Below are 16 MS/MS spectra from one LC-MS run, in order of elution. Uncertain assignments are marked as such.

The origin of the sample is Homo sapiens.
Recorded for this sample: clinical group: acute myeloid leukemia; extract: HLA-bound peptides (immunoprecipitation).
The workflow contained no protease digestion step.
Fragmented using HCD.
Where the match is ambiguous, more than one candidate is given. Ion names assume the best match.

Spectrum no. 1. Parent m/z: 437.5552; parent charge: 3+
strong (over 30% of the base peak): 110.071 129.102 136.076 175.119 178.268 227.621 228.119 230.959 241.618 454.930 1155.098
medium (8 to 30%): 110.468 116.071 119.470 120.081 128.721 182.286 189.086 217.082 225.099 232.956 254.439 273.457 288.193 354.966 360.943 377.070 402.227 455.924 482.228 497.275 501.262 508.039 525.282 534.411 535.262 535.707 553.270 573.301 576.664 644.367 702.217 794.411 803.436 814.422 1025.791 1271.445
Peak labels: nothing assigned
Putative IDs: no reliable match

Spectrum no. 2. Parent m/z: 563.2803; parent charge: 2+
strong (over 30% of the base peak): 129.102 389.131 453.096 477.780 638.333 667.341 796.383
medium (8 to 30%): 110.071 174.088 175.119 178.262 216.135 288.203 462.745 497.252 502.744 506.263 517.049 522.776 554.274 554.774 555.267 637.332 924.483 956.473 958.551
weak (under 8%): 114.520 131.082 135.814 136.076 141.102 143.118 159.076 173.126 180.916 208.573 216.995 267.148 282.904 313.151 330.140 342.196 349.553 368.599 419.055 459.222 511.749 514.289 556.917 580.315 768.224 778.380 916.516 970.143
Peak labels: y1 +R = 175.119; y2 +L = 288.203; y4 +YE = 580.315; y5 +S = 667.341; y6 +E = 796.383; y7 +K = 924.483; y7(2+) = 462.745; y8(2+) +S = 506.263; b4 = 459.222; y6-H2O = 778.380; y8-H2O(2+) = 497.252; b3-NH3 = 313.151; a2 = 174.088; parent-H2O(2+) = 554.274; parent-NH3(2+) = 554.774; immonium Y = 136.076
Putative IDs: {"NSKESYELR": "99%"}
Formula: C47H76N14O18

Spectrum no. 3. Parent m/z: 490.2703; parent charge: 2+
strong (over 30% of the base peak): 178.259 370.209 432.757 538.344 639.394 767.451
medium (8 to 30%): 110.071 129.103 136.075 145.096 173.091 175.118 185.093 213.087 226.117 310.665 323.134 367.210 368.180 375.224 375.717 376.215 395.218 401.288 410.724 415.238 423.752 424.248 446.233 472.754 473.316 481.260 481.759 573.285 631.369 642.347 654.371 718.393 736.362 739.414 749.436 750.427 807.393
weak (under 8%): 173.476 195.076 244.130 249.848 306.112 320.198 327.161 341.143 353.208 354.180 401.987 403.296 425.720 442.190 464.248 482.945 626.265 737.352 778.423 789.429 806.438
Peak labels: y3 +RIL = 401.288; y4 +H = 538.344; y5 +T = 639.394; y5(2+) = 320.198; y6 +Q = 767.451; y7(2+) +P = 432.757; b2 +DP = 213.087; b3 +Q = 341.143; b4 +T = 442.190; b6(2+) +HR = 368.180; y6-H2O = 749.436; y6-NH3 = 750.427; y6-H2O(2+) = 375.224; y6-NH3(2+) = 375.717; y7-H2O(2+) = 423.752; y7-NH3(2+) = 424.248; b2-H2O = 195.076; b3-H2O = 323.134; a2 = 185.093; parent-H2O(2+) = 481.260; parent-NH3(2+) = 481.759; PQ internal = 226.117; THR internal = 395.218; immonium H = 110.071
Putative IDs: {"DPQTHRIL": "95%"}
Formula: C42H70N14O13

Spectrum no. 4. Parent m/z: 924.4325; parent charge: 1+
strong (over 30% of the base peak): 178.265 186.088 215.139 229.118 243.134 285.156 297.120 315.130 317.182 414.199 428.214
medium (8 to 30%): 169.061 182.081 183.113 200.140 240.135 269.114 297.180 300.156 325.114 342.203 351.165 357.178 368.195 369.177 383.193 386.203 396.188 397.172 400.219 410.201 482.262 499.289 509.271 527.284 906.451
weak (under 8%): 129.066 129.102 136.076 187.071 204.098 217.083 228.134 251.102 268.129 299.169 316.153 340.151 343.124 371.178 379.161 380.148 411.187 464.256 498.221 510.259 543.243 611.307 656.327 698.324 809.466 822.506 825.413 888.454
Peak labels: y1 +Y = 182.081; y2 +S = 269.114; b2 +LE = 243.134; b3 +G = 300.156; b4 +Q = 428.214; b5 +V = 527.284; b6 +E = 656.327; y2-H2O = 251.102; y3-H2O = 380.148; b4-H2O = 410.201; b4-NH3 = 411.187; b5-H2O = 509.271; b5-NH3 = 510.259; a2 = 215.139; a4 = 400.219; a5 = 499.289; GQV internal = 285.156; EGQ-H2O internal = 297.120; EGQ internal = 315.130; VES internal = 316.153; QVE internal = 357.178; EGQV internal = 414.199; immonium Y = 136.076
Putative IDs: {"LEGQVESY": "95%"}
Formula: C40H61N9O16

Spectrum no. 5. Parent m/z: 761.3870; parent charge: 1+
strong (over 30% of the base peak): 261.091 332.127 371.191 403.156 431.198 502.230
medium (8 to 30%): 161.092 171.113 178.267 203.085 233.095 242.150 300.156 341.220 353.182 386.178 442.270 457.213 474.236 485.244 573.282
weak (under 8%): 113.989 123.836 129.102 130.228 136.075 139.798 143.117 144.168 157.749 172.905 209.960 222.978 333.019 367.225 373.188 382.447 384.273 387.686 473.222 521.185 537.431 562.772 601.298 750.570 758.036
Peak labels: y2 +AA = 161.092; b2 +ME = 261.091; b3 +A = 332.127; b4 +V = 431.198; b5 +A = 502.230; b6 +V = 601.298; y3-H2O = 242.150; a2 = 233.095; a5 = 474.236; EAV internal = 300.156; AVAV internal = 341.220; EAVA internal = 371.191
Putative IDs: {"MEAVAVAA": "90%"}
Formula: C32H56N8O11S

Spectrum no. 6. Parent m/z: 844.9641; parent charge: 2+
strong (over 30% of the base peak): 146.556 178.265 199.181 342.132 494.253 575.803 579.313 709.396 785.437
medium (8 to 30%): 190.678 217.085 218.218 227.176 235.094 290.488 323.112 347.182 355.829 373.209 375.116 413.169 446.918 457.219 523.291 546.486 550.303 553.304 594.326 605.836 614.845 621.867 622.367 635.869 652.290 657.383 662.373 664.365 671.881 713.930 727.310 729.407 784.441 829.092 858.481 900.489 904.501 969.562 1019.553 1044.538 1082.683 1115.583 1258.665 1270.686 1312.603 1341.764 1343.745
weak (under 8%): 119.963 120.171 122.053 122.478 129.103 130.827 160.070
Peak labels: y2 +DT = 235.094; b2 +II = 227.176; b7 = 784.441; b9 +GK = 969.562; b11(2+) +TS = 579.313; b12 +I = 1270.686; b12(2+) = 635.869; b13 +A = 1341.764; b15(2+) +ID = 785.437; y2-H2O = 217.085; b13-H2O(2+) = 662.373; a2 = 199.181; TSIA internal = 373.209; GDRQ internal = 457.219
Putative IDs: {"IIGDRQTGKTSIAIDT": "95%"}
Formula: C71H125N21O26

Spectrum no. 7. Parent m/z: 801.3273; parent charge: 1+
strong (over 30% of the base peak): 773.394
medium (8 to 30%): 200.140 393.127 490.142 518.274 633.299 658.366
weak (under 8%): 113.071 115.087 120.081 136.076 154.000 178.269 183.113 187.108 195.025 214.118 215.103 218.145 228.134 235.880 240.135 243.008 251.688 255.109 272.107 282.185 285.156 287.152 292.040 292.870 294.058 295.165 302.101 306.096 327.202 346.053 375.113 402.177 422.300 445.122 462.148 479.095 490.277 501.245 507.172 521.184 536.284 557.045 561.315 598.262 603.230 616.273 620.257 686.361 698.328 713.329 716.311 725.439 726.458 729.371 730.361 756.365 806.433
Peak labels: y2 +LY = 295.165; b4 = 393.127; b6 +GG = 507.172; b7 +L = 620.257; b4-H2O = 375.113; immonium Y = 136.076
Putative IDs: {"ASCMGGLY": "80%"}

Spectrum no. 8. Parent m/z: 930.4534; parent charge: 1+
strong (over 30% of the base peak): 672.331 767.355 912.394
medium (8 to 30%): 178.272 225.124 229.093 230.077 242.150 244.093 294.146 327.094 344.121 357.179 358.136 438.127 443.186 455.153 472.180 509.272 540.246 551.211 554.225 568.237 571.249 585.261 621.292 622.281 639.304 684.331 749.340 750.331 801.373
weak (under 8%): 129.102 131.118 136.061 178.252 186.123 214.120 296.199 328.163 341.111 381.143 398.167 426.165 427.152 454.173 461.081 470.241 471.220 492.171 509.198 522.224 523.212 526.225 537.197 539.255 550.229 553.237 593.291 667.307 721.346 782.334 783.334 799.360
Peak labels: b2 +IQ = 242.150; b3 +D = 357.179; b4 +N = 471.220; b5 +N = 585.261; b6 +V = 684.331; b7 +D = 799.360; b5-NH3 = 568.237; b6-NH3 = 667.307; b7-NH3 = 782.334
Putative IDs: {"IQDNNVDL": "85%"}
Formula: C38H63N11O16

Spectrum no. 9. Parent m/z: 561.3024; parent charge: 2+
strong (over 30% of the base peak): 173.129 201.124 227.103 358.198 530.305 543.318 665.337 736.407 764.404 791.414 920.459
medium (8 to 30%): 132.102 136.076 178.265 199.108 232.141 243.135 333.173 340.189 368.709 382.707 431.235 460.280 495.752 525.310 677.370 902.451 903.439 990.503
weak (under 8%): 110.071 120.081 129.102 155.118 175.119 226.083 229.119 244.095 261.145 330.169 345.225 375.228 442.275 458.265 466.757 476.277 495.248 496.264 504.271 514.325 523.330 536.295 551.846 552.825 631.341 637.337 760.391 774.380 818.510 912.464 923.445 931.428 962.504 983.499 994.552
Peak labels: y1 +L = 132.102; y2 +E = 261.145; y3 +P = 358.198; b4 = 536.295; b5 +E = 665.337; b5(2+) = 333.173; b6 +V = 764.404; b6(2+) = 382.707; b7(2+) +P = 431.235; b8 +E = 990.503; b8(2+) = 495.752; y2-H2O = 243.135; y3-H2O = 340.189; a6 = 736.407; a8 = 962.504; immonium H = 110.071
Putative IDs: {"HRIEEVPEL": "90%"}
Formula: C49H80N14O16

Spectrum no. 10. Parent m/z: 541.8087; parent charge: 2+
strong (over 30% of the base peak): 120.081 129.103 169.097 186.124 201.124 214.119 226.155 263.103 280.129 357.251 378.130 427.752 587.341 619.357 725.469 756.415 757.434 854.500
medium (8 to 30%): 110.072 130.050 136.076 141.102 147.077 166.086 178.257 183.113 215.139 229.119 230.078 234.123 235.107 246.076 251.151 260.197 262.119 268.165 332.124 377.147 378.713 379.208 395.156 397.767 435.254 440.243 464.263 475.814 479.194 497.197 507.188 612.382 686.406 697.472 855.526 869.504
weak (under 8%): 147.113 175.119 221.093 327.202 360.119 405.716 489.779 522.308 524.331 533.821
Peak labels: y1 +K = 147.113; y2 +L = 260.197; y5 +PET = 587.341; y6 +V = 686.406; y8 +PA = 854.500; y8(2+) = 427.752; b2 +EV = 229.119; y1-H2O = 129.103; a2 = 201.124; VPA internal = 268.165
Putative IDs: {"EVPAVPETLK": "95%"}
Formula: C49H83N11O16

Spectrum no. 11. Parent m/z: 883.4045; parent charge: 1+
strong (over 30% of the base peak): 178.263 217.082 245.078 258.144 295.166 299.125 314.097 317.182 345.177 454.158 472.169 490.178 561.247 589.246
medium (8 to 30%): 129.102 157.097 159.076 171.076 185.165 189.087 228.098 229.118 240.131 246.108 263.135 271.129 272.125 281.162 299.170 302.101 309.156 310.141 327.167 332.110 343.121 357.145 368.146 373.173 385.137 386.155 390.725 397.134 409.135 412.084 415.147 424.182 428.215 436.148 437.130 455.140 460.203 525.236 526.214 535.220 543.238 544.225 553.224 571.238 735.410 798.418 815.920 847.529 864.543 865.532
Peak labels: y2 +IY = 295.166; b2 +DE = 245.078; b3 +S = 332.110; b5 +TG = 490.178; b6 +V = 589.246; b4-H2O = 415.147; b5-H2O = 472.169; b6-H2O = 571.238; a2 = 217.082; STG-H2O internal = 228.098; STG internal = 246.108; TGV internal = 258.144; STGV internal = 345.177
Putative IDs: {"DESTGVIY": "85%"}
Formula: C38H58N8O16

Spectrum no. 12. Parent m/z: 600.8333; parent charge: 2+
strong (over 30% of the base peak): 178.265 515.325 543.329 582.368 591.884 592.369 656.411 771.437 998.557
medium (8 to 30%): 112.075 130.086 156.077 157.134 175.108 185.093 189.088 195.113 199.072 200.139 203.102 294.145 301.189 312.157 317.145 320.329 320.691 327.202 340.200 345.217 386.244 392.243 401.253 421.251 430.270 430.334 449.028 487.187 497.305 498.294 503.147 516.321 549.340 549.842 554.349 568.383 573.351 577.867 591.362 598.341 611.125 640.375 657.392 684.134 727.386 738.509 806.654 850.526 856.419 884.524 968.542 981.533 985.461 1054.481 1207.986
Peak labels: y5 = 543.329; y6 +L = 656.411; y7 +D = 771.437; y8 +I = 884.524; y9 +N = 998.557; b2 +TT = 203.102; b3 +N = 317.145; y9-NH3 = 981.533; b2-H2O = 185.093; a2 = 175.108
Putative IDs: {"TTNIDLPASLR": "98%"}
Formula: C51H89N15O18

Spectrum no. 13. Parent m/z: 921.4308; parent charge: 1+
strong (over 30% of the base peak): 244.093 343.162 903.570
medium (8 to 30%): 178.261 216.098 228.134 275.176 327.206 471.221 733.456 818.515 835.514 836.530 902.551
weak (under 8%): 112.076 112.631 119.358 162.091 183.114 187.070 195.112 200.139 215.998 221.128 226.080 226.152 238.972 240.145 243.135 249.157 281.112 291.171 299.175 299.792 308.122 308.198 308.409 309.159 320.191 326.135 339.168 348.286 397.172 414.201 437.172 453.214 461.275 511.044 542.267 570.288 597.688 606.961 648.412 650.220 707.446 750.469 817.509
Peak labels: y2 +DF = 281.112; b2 +NE = 244.093; b3 +V = 343.162; b4 +Q = 471.221; b5 +V = 570.288; b4-H2O = 453.214; a2 = 216.098; VQV internal = 327.206; QVAD internal = 414.201
Putative IDs: {"NEVQVADF": "90%"}
Formula: C40H60N10O15

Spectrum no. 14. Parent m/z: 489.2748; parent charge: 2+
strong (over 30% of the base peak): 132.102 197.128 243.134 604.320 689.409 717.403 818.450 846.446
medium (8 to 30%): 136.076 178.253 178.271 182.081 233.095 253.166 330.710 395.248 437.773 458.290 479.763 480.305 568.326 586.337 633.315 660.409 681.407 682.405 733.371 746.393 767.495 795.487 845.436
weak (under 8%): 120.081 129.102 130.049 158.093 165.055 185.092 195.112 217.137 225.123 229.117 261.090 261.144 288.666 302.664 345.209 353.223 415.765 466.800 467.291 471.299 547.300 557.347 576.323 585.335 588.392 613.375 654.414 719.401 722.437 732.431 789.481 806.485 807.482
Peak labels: y1 +L = 132.102; y2 +E = 261.144; b4 = 547.300; b5 +G = 604.320; b5(2+) = 302.664; b6 +I = 717.403; b7 +E = 846.446; y2-H2O = 243.134; b2-NH3 = 253.166; a5 = 576.323; a6 = 689.409; a7 = 818.450; immonium Y = 136.076
Putative IDs: {"IRNYGIEL": "85%"}
Formula: C44H72N12O13

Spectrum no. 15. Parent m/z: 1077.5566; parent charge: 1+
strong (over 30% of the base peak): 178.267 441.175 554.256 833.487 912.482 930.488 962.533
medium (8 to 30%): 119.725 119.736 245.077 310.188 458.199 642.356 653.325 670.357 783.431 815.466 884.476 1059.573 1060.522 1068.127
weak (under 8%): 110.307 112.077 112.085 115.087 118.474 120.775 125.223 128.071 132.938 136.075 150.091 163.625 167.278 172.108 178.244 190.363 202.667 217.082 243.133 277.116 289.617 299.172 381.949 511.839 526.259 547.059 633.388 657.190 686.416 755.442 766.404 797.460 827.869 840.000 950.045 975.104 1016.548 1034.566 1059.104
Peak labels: y7 = 833.487; y8 +E = 962.533; b2 +DE = 245.077; b4 +GR = 458.199; b6 +LV = 670.357; b7 +L = 783.431; b8 +E = 912.482; y2-H2O = 277.116; b4-NH3 = 441.175; b5-NH3 = 554.256; b6-NH3 = 653.325; b7-NH3 = 766.404; a2 = 217.082; a6 = 642.356; a7 = 755.442; parent-NH3 = 1060.522; LE internal = 243.133
Putative IDs: {"DEGRLVLEF": "95%"}
Formula: C48H76N12O16

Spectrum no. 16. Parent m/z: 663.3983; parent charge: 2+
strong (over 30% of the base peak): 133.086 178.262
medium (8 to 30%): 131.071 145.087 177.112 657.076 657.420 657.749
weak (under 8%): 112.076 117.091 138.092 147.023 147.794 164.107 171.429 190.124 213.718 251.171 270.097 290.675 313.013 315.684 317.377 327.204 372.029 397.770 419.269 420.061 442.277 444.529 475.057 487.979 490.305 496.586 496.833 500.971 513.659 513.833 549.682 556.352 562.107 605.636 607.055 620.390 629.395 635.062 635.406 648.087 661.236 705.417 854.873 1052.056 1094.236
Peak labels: nothing assigned
Putative IDs: unidentified